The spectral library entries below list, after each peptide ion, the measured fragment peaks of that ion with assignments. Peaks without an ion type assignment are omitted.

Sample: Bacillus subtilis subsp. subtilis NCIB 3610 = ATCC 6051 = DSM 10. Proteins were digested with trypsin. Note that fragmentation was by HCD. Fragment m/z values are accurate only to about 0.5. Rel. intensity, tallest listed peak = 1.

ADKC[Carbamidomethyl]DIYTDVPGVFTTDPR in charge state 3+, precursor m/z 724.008
254.06 = 0.094 (y2-H2O+)
272.12 = 1.000 (y2+)
475.13 = 0.045 (b4+)
488.23 = 0.025 (y4+)
589.25 = 0.078 (y5+)
703.14 = 0.112 (b6+)
736.20 = 0.110 (y6+)
737.29 = 0.025 (y6+ 13C)
817.30 = 0.106 (y7-H2O+)
818.29 = 0.070 (y7-H2O+ 13C)
866.33 = 0.056 (b7+)
989.43 = 0.296 (y9+)
990.41 = 0.102 (y9+ 13C)
1082.35 = 0.097 (b9+)
1083.45 = 0.041 (b9+ 13C)
1181.41 = 0.039 (b10+)
Assignment confidence: confident, 99%

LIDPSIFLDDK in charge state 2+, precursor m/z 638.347
227.21 = 1.000 (b2+)
262.13 = 0.467 (y2+)
324.22 = 0.091 (b3-H2O+)
342.18 = 0.685 (b3+)
377.15 = 0.501 (y3+)
490.26 = 0.466 (y4+)
491.15 = 0.193 (y4+ 13C)
837.35 = 0.193 (y7+)
934.37 = 0.918 (y8+)
1049.43 = 0.639 (y9+)
Assignment confidence: confident, 99%

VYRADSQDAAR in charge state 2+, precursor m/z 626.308
235.19 = 0.344 (a2+)
246.16 = 0.052 (y2+)
263.09 = 0.100 (b2+)
317.20 = 1.000 (y3+)
391.15 = 0.088 (a3+)
402.06 = 0.098 (b3-NH3+)
415.09 = 0.060 (y4-NH3+)
419.17 = 0.120 (b3+)
432.29 = 0.088 (y4+)
473.11 = 0.106 (b4-NH3+)
605.24 = 0.551 (b5+)
606.30 = 0.120 (b5+ 13C)
617.62 = 0.484 (p-H2O++)
647.21 = 0.475 (y6+)
648.20 = 0.065 (y6+ 13C)
692.23 = 0.044 (b6+)
745.26 = 0.086 (y7-NH3+)
746.07 = 0.037 (y7-NH3+ 13C)
762.36 = 0.093 (y7+)
820.30 = 0.054 (b7+)
833.30 = 0.398 (y8+)
834.32 = 0.056 (y8+ 13C)
935.29 = 0.706 (b8+)
936.34 = 0.265 (b8+ 13C)
972.39 = 0.194 (y9-NH3+)
973.54 = 0.047 (y9-NH3+ 13C)
1006.42 = 0.070 (b9+)
1007.35 = 0.047 (b9+ 13C)
1049.46 = 0.081 (a10+)
1077.34 = 0.136 (b10+)
1078.46 = 0.045 (b10+ 13C)
1135.43 = 0.063 (y10-NH3+)
Assignment confidence: confident, 99%

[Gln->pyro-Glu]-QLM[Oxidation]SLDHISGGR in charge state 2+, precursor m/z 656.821
225.11 = 0.191 (b2+)
232.18 = 0.092 (y2+)
289.19 = 0.259 (y3+)
358.15 = 0.108 (y4-H2O+)
371.37 = 0.142 (y7++)
372.07 = 0.455 (b3+)
376.18 = 1.000 (y4+)
441.16 = 0.313 (b4-H2O+)
459.17 = 0.120 (b4+)
489.25 = 0.509 (y5+)
741.28 = 0.448 (y7+)
824.22 = 0.117 (b7+)
Assignment confidence: confident, 99%

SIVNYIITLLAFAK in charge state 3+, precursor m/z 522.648
218.13 = 0.121 (y2+)
365.02 = 0.282 (y3+)
414.16 = 0.254 (b4+)
436.11 = 0.430 (y4+)
437.17 = 0.092 (y4+ 13C)
438.68 = 0.124 (y8++)
549.22 = 0.664 (y5+)
550.14 = 0.290 (y5+ 13C)
559.15 = 0.188 (b5-H2O+)
577.17 = 0.476 (b5+)
662.41 = 0.577 (y6+)
663.37 = 0.144 (y6+ 13C)
763.34 = 1.000 (y7+)
764.35 = 0.253 (y7+ 13C)
803.43 = 0.090 (b7+)
876.45 = 0.535 (y8+)
877.45 = 0.218 (y8+ 13C)
Assignment confidence: confident, 99%